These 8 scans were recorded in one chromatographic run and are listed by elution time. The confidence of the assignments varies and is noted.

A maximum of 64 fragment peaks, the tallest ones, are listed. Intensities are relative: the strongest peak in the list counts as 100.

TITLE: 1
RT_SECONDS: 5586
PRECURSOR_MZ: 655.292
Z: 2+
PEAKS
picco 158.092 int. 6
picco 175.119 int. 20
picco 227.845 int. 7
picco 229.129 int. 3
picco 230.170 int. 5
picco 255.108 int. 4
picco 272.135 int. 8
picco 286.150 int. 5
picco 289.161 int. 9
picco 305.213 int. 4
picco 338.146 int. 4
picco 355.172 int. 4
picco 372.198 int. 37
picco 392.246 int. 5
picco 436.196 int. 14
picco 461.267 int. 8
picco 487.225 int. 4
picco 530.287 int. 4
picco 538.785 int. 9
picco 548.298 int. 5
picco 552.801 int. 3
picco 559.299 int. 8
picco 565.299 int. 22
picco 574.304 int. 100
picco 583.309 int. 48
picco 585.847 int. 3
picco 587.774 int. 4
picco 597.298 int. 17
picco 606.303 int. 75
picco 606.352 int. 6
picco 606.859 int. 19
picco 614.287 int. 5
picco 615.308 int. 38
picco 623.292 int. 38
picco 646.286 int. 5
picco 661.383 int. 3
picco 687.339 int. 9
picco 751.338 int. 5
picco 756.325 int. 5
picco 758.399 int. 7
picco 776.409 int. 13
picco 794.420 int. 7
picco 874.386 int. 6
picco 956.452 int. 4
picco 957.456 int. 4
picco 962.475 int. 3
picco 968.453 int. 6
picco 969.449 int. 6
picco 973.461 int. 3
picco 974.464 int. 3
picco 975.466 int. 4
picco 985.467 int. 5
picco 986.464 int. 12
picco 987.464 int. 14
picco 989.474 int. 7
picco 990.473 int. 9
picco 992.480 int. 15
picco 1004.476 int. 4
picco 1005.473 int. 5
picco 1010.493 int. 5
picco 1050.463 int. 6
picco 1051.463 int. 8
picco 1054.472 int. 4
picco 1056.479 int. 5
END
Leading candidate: [TMTpro]-SS[Phospho]SLDM[Oxidation]NR
Confidence in the match: very likely
Modified residues: a TMTpro tag on the N-terminus, phosphorylation on S2 and oxidation on M6 | Matched intensity: 36% | Backbone bonds with an ion: 5 of 7 | From protein: RalBP1-associated Eps domain-containing protein 1 (REPS1, Q96D71) | Organism: Homo sapiens
Peak annotations:
y1-NH3: 158.092
y1: 175.119
y2-NH3: 272.135
y2: 289.161
tag ion: 305.213
y3-CH4SO: 372.198
b1: 392.246
y3: 436.196
b2-H3PO4: 461.267
y4-CH4SO: 487.225
b3-H3PO4: 548.298
prec-H3PO4 2+: 606.303
prec-CH4SO 2+: 623.292
b4-H3PO4: 661.383
y6-CH4SO: 687.339
y6: 751.338
b5-H3PO4: 776.409
b5: 874.386

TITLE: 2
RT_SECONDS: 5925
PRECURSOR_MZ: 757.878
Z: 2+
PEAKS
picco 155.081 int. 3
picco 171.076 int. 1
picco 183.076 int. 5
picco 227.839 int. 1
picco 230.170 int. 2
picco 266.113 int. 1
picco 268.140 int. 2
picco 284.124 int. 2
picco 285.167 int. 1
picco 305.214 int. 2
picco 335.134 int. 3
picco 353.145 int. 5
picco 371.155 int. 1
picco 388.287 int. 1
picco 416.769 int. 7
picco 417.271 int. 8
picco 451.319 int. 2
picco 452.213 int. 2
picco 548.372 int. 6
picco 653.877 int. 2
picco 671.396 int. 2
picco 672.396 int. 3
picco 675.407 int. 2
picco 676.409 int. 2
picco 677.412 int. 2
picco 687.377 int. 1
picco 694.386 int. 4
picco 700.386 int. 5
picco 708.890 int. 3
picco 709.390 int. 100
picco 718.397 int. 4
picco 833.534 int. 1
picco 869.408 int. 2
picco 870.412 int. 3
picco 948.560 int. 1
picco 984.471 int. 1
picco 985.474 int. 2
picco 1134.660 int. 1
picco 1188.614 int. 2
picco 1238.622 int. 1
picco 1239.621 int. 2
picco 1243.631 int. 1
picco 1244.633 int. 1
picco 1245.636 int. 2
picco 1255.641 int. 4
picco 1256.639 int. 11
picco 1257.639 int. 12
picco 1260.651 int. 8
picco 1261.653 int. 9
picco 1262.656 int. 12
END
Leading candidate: [Acetyl]-S[Phospho]ATSVDQRPK[TMTpro]
Confidence in the match: toss-up
Alternative assignments: [Acetyl]-SATS[Phospho]VDQRPK[TMTpro], long shot; [Acetyl]-SAT[Phospho]SVDQRPK[TMTpro], long shot
From protein: YTH domain-containing family protein 3 (YTHDF3, Q7Z739) | Organism: Homo sapiens
Peak annotations, assuming the first:
b2-H3PO4: 183.076
b3-H3PO4: 284.124
tag ion: 305.214
b4-H3PO4: 371.155
y1: 451.319
y2: 548.372
prec-H3PO4 2+: 708.890
b8-H3PO4: 869.408

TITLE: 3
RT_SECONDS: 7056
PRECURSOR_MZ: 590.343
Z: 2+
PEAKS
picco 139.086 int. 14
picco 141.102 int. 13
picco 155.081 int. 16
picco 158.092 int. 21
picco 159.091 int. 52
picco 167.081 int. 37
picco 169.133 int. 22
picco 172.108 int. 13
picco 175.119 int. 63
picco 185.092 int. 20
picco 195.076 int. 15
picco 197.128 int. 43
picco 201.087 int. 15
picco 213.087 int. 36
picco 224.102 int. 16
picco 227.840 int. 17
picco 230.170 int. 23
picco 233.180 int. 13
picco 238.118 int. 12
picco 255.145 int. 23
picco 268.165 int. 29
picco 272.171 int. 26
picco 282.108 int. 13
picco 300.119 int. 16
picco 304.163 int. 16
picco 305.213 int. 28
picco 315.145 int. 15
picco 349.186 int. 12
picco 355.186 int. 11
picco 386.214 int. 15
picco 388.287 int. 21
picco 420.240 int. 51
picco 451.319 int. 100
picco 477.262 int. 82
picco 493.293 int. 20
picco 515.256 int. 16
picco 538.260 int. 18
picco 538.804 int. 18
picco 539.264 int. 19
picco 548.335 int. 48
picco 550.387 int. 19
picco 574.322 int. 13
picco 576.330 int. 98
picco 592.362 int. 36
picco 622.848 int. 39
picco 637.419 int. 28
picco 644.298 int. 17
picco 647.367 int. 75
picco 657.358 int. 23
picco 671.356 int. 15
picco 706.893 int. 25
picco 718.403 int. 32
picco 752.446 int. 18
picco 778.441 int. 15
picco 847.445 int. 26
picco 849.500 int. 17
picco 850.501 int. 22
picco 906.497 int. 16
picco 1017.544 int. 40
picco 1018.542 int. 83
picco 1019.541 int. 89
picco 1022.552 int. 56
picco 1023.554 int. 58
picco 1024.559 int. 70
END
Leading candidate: [TMTpro]-STVWQVR
Confidence in the match: very likely
Modified residues: a TMTpro tag on the N-terminus | Matched intensity: 13% | Backbone bonds with an ion: 5 of 6 | From protein: Dynein axonemal assembly factor 10 (DNAAF10, Q96MX6) | Organism: Homo sapiens
Peak annotations:
y1-NH3: 158.092
imm. W: 159.091
y1: 175.119
tag ion: 305.213
y6-NH3 2+: 386.214
b2: 493.293
b3: 592.362
b4: 778.441
b5: 906.497

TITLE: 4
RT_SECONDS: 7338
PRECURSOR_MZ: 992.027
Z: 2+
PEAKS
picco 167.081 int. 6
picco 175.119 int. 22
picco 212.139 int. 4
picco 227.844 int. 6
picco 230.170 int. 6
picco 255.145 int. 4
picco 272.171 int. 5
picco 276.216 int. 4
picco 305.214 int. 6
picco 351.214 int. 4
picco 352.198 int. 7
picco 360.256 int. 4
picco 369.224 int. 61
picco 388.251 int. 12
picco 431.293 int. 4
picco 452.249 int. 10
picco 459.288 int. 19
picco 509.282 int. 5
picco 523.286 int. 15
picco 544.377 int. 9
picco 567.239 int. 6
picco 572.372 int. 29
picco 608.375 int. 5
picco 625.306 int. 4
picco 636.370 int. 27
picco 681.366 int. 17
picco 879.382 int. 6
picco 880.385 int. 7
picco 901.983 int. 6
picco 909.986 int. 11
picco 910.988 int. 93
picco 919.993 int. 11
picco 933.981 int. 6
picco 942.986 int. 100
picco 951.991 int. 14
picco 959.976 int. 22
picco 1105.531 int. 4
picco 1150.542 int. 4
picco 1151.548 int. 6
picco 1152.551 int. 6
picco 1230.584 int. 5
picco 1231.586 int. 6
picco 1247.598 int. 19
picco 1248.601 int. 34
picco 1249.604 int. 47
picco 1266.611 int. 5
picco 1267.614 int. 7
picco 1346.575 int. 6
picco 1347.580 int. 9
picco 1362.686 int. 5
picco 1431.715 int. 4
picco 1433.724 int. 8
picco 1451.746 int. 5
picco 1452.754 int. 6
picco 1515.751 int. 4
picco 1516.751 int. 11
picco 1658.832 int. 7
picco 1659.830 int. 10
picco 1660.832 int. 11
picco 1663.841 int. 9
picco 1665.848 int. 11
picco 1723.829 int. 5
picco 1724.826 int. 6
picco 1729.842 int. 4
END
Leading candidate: [TMTpro]-EDAQEVELQEGK[TMTpro]
Confidence in the match: toss-up
Alternative assignments: [TMTpro]-ASGRPHGNTTASTAPPR via the M+1 peak, long shot
Peak annotations, assuming the first:
tag ion: 305.214
b7: 1105.531

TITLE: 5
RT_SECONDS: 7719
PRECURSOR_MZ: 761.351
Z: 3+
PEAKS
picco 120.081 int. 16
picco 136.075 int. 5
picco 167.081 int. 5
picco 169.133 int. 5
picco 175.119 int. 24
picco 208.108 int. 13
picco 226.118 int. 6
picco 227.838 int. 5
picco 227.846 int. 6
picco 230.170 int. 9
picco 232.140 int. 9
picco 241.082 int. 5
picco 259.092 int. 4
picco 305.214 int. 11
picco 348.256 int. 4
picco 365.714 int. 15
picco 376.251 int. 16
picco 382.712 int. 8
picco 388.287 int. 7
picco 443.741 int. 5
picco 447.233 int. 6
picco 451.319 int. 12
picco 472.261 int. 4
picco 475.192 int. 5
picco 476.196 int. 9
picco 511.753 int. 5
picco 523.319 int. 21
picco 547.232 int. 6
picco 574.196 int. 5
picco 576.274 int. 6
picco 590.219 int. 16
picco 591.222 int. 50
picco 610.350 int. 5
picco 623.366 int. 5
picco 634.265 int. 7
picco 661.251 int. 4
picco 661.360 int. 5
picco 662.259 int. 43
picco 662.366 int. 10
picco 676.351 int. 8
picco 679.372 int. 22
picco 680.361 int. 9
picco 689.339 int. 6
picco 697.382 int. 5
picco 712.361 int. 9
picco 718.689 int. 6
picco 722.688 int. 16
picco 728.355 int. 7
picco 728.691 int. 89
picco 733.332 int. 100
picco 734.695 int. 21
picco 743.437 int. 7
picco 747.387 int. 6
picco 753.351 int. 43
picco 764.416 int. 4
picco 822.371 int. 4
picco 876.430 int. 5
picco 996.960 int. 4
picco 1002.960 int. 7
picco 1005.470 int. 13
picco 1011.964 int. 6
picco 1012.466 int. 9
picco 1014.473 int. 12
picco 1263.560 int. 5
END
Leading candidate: [TMTpro]-AFSS[Phospho]PQEEEEAGFTGRR
Confidence in the match: near certain
Modified residues: a TMTpro tag on the N-terminus and phosphorylation on S4 | Matched intensity: 39% | Backbone bonds with an ion: 9 of 16 | From protein: Elongin-A (ELOA, Q14241) | Organism: Homo sapiens
Peak annotations:
imm. F: 120.081
y1: 175.119
tag ion: 305.214
a1: 348.256
b1: 376.251
y7 2+: 382.712
y8 2+: 447.233
y4-NH3: 472.261
y9 2+: 511.753
b2: 523.319
y10 2+: 576.274
b3: 610.350
y6-NH3: 676.351
b4-H3PO4: 679.372
prec-H3PO4 3+: 728.691
y7-NH3: 747.387
y13 2+: 753.351
y7: 764.416
y8-NH3: 876.430
y9-NH3: 1005.470
y11-NH3: 1263.560

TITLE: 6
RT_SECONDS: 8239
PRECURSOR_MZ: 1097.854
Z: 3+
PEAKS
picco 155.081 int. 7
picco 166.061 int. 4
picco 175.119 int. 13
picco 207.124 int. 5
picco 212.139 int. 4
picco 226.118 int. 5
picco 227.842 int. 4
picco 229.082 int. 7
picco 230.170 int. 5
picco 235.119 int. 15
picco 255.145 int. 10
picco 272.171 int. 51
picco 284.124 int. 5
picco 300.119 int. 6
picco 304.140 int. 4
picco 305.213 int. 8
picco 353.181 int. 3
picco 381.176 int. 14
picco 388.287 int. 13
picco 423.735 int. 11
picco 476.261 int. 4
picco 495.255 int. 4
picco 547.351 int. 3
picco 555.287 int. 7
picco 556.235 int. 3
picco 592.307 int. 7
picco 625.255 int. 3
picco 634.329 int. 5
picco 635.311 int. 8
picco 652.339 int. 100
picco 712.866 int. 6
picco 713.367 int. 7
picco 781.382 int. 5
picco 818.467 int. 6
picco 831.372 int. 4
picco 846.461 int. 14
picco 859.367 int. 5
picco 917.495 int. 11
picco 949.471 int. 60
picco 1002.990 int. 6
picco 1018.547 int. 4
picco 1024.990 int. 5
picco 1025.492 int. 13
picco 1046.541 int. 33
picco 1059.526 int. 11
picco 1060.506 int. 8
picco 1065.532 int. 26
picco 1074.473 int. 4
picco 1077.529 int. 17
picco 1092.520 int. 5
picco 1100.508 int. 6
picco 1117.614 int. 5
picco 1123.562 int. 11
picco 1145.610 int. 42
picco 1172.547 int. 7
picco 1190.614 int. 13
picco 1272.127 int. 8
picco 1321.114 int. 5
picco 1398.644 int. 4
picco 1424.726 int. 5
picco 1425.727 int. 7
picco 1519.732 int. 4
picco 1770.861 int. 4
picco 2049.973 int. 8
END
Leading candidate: [Acetyl]-ADANK[TMTpro]AEVPGATGGDS[Phospho]PHLQPAEPPGEPR
Confidence in the match: very likely
Alternative assignments: [Acetyl]-ADANK[TMTpro]AEVPGAT[Phospho]GGDSPHLQPAEPPGEPR, long shot
Modified residues: acetylation on the N-terminus, a TMTpro tag on K5 and phosphorylation on S16 | Matched intensity: 76% | Backbone bonds with an ion: 15 of 28 | From protein: Myelin expression factor 2 (MYEF2, Q9P2K5) | Organism: Homo sapiens
Peak annotations, assuming the first:
internal PG: 155.081
y1: 175.119
internal PH-CO: 207.124
internal QP: 226.118
b2: 229.082
internal PH: 235.119
y2-NH3: 255.145
y2: 272.171
internal PGE: 284.124
b3: 300.119
tag ion: 305.213
internal EPPG: 381.176
b5 2+: 423.735
internal PHLQ: 476.261
internal NK[TMTpro]: 547.351
y5: 555.287
y6-H2O: 634.329
y6-NH3: 635.311
y6: 652.339
y13 2+: 712.866
y13 2+ iso1: 713.367
y7: 781.382
a5: 818.467
b5: 846.461
b6: 917.495
y9: 949.471
a7: 1018.547
y21-H3PO4 2+: 1024.990
b7: 1046.541
y10-H2O: 1059.526
y10-NH3: 1060.506
y10: 1077.529
a8: 1117.614
b8: 1145.610
y11: 1190.614
y13: 1424.726
y13 iso1: 1425.727

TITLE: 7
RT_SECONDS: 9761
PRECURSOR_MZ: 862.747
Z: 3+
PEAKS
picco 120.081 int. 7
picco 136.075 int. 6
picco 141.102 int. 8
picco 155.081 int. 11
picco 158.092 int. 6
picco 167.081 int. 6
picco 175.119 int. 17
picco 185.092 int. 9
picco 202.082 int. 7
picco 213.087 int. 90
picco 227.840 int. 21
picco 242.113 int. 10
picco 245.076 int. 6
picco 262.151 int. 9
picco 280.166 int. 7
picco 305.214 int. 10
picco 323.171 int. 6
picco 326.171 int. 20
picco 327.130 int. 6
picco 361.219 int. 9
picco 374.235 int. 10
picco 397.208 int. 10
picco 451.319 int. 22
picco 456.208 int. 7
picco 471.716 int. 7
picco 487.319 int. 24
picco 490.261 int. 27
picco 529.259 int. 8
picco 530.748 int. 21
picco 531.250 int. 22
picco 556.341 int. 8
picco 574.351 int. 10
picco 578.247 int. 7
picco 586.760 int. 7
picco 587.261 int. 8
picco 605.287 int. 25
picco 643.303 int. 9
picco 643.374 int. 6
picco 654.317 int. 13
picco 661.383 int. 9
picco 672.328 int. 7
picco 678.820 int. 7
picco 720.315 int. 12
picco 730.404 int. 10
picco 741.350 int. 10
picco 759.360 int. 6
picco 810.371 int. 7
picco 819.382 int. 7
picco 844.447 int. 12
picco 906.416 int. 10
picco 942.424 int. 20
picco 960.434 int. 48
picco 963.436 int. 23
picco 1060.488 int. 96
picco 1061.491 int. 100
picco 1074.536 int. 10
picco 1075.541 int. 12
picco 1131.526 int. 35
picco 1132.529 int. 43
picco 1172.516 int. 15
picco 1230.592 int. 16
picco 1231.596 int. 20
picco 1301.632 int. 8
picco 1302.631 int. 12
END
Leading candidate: [TMTpro]-S[Phospho]ISSSNPDLAVAPGSVDDEVSR
Confidence in the match: very likely
Modified residues: a TMTpro tag on the N-terminus and phosphorylation on S1 | Matched intensity: 82% | Backbone bonds with an ion: 17 of 21 | From protein: Dedicator of cytokinesis protein 6 (DOCK6, Q96HP0) | Organism: Homo sapiens
Peak annotations:
internal PG: 155.081
y1-NH3: 158.092
y1: 175.119
internal PD-CO: 185.092
internal SN: 202.082
internal PD: 213.087
internal PGS: 242.113
internal DE: 245.076
y2: 262.151
tag ion: 305.214
internal PDL: 326.171
internal NPD: 327.130
y3: 361.219
internal PDLA: 397.208
internal PGSVD: 456.208
b2-H3PO4: 487.319
y4: 490.261
y10 2+: 530.748
y10 2+ iso1: 531.250
b3-H3PO4: 574.351
y5: 605.287
b3-H2O: 654.317
b4-H3PO4: 661.383
b3: 672.328
y6: 720.315
b4-H2O: 741.350
b4: 759.360
y7: 819.382
y8: 906.416
b6-H2O: 942.424
b6: 960.434
y9: 963.436
y10: 1060.488
y10 iso1: 1061.491
b8-H3PO4: 1074.536
b8-H3PO4 iso1: 1075.541
y11: 1131.526
y11 iso1: 1132.529
b8: 1172.516
y12: 1230.592
y12 iso1: 1231.596
y13: 1301.632
y13 iso1: 1302.631

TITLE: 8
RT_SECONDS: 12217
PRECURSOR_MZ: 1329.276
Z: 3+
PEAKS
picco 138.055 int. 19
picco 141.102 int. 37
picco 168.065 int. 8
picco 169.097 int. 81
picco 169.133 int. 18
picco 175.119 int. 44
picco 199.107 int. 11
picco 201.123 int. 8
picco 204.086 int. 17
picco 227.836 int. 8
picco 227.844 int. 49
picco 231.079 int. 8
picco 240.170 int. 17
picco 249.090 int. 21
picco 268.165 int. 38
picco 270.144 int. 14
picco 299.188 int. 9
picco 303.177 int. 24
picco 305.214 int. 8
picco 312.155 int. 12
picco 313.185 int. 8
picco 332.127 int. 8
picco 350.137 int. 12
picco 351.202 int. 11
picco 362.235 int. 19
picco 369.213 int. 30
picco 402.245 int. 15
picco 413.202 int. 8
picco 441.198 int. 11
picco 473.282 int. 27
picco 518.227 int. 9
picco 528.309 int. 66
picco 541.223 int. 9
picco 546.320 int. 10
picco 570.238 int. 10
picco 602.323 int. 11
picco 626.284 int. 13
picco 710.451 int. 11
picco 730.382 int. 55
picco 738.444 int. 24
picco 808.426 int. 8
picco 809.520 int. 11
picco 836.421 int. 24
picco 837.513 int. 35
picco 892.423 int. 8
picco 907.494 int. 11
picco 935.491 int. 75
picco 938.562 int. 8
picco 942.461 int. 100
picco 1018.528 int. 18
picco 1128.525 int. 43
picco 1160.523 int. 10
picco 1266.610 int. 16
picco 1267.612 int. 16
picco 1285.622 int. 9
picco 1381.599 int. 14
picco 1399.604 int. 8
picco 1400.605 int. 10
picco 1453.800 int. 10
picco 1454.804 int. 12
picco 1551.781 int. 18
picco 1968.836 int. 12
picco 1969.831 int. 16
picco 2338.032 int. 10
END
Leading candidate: [TMTpro]-GPS[Phospho]PLVTM[Oxidation]TPAVPAVTPVDEES[Phospho]SDGEPDQEAVQR
Confidence in the match: toss-up
Alternative assignments: [TMTpro]-GPS[Phospho]PLVTM[Oxidation]TPAVPAVTPVDEESS[Phospho]DGEPDQEAVQR, long shot; [TMTpro]-GPS[Phospho]PLVTM[Oxidation]TPAVPAVT[Phospho]PVDEESSDGEPDQEAVQR, long shot
From protein: Isoform 4 of Serine/threonine-protein kinase SIK3 (SIK3, Q9Y2K2-8) | Organism: Homo sapiens
Peak annotations, assuming the first:
internal PA-CO: 141.102
internal PA: 169.097
y1: 175.119
internal TP: 199.107
internal VT: 201.123
internal TM[Oxidation]-H2O: 231.079
internal TM[Oxidation]: 249.090
internal PAV: 268.165
internal TPA: 270.144
y2: 303.177
tag ion: 305.214
internal PVD: 312.155
internal TM[Oxidation]T-H2O: 332.127
internal TM[Oxidation]T: 350.137
b1: 362.235
internal TPAV: 369.213
y3: 402.245
internal TPVD: 413.202
internal PVDE: 441.198
y4: 473.282
b3-H3PO4: 528.309
internal PDQEA: 541.223
internal PVDEE: 570.238
y5: 602.323
b3: 626.284
y6: 730.382
b5-H3PO4: 738.444
a5: 808.426
b5: 836.421
b6-H3PO4: 837.513
a6: 907.494
b6: 935.491
b7-H3PO4: 938.562
y8: 942.461
b7-H2O: 1018.528
y10: 1128.525
b9-H2O: 1266.610
b9-H2O iso1: 1267.612
y13-H3PO4: 1399.604
y13-H3PO4 iso1: 1400.605
b12-H3PO4: 1453.800
b12-H3PO4 iso1: 1454.804
b12: 1551.781
y18-H3PO4: 1968.836
y18-H3PO4 iso1: 1969.831

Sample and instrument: The origin of the sample is Homo sapiens. Conditions of this sample: method: TMTpro 18-plex, Orbitrap HCD MS2. The peptides come from proteins digested with trypsin. Tandem mass spectra were obtained by HCD.